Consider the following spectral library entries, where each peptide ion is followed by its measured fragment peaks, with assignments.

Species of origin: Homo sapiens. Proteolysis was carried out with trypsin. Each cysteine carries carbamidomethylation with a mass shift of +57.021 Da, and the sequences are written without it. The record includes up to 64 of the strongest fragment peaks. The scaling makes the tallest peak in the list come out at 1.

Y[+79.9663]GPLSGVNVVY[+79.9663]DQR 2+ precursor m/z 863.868
329.217: 0.12
352.067: 0.13
370.114: 0.15 = a3
398.115: 0.19 = b3
483.197: 0.25
503.244: 0.14
511.196: 0.22 = b4
535.189: 0.15
546.262: 0.12
552.223: 0.31
582.230: 0.12
598.226: 0.34 = b5
614.207: 0.15
615.078: 0.14
623.237: 0.16
655.259: 0.26 = b6
656.172: 0.13
661.237: 1.00 = y4
662.231: 0.12
665.764: 0.16
677.743: 0.19
689.424: 0.12
693.222: 0.14
704.835: 0.16 = y12-H2O 2+
713.840: 0.27 = y12 2+
730.170: 0.18
734.319: 0.14
742.357: 0.21 = y13 2+
746.112: 0.14
750.427: 0.15
754.310: 0.18 = b7
754.335: 0.13
755.324: 0.17
760.305: 0.12 = y5
760.359: 0.15
761.316: 0.27
776.295: 0.20
801.681: 0.17
813.902: 0.18
814.428: 0.13
822.515: 0.14
840.883: 0.13
846.846: 0.19
853.877: 0.15
854.861: 0.18 = prec-H2O 2+
855.363: 0.24 = prec-NH3 2+
856.857: 0.13
859.373: 0.28 = y6
967.412: 0.22
967.440: 0.29 = b9
970.440: 0.18
973.427: 0.17 = y7
982.131: 0.12
987.461: 0.12
1008.730: 0.14
1049.456: 0.19 = b10-NH3
1072.478: 0.56 = y8
1125.512: 0.13
1129.506: 0.44 = y9
1131.505: 0.24
1131.601: 0.13
1216.538: 0.12 = y10
1216.552: 0.13
1310.536: 0.15
Confidence: high, 99%

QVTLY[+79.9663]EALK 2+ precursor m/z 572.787
260.195: 0.05 = y2
291.107: 0.09
329.186: 0.09 = b3
331.230: 0.11 = y3
373.165: 0.05
379.228: 0.11
379.236: 0.07
380.228: 0.11
397.208: 0.06
398.214: 0.09
409.200: 0.07
421.243: 0.08
441.261: 0.12
444.115: 0.06 = int(Y[+79.9663]EA)
447.919: 0.09
448.161: 0.09
457.228: 0.08
459.170: 0.10
459.727: 0.10
460.281: 0.14 = y4
477.767: 0.07
487.173: 0.07
529.308: 0.07
529.315: 0.06
530.313: 0.10
541.765: 0.11
554.771: 0.10
554.779: 0.15
557.201: 0.10 = int(LY[+79.9663]EA)
557.208: 0.07
558.372: 0.06
559.822: 0.05
561.206: 0.07
563.782: 0.31 = prec-H2O 2+
563.791: 0.10
564.773: 0.23
585.221: 0.06
587.212: 0.08 = int(TLY[+79.9663]E)
625.376: 0.06
642.381: 0.08
642.393: 0.19
659.261: 0.06
667.291: 0.06 = b5-H2O
683.288: 0.07
685.334: 0.05
703.307: 0.57 = y5
730.360: 0.06
741.456: 0.05
741.475: 0.05
790.338: 0.07
790.346: 0.13
791.338: 0.08
799.413: 0.07
814.335: 0.06 = b6
816.391: 0.19 = y6
833.359: 0.05
867.360: 0.07 = b7-H2O
868.369: 0.16
885.426: 0.05
903.411: 0.09
917.438: 1.00 = y7
917.466: 0.08
945.422: 0.07
980.468: 0.09 = b8-H2O
Confidence: high, 99%

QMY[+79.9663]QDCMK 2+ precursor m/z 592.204
278.150: 0.06 = y2
295.151: 0.05
348.179: 0.05
348.645: 0.29
383.170: 0.05
397.172: 0.62
426.175: 0.05
431.702: 0.10
432.165: 0.11
432.661: 0.10
438.182: 0.04 = y3
442.724: 0.08
445.701: 0.06
446.159: 0.27
480.687: 0.10
480.722: 0.05
486.107: 0.17 = b3-NH3
486.134: 0.08
491.253: 0.18
492.232: 0.04
492.239: 0.06
494.688: 0.12
501.258: 0.08
506.237: 0.05
514.198: 0.04
514.935: 0.05
517.728: 0.05
521.273: 0.05
527.272: 0.05
530.771: 0.05
539.781: 0.31
543.261: 0.07
544.252: 0.08
544.922: 0.05
553.211: 0.11 = y4
553.591: 0.16
559.594: 0.09
559.933: 0.22
569.260: 0.07
575.177: 0.07
583.199: 0.60 = prec-H2O 2+
584.728: 0.07
586.253: 0.22
586.587: 0.17
589.295: 0.92
590.307: 0.05
599.233: 0.23
622.394: 0.04
664.244: 0.05 = y5-NH3
681.271: 0.19 = y5
690.325: 0.05
690.339: 0.13
691.332: 0.07
696.286: 0.14
729.196: 0.07 = b5-NH3
729.356: 0.05
743.367: 0.08
769.382: 0.16
769.395: 0.06
787.379: 0.08
787.397: 1.00
884.445: 0.55
884.472: 0.08
924.299: 0.19 = y6
Confidence: high, 99%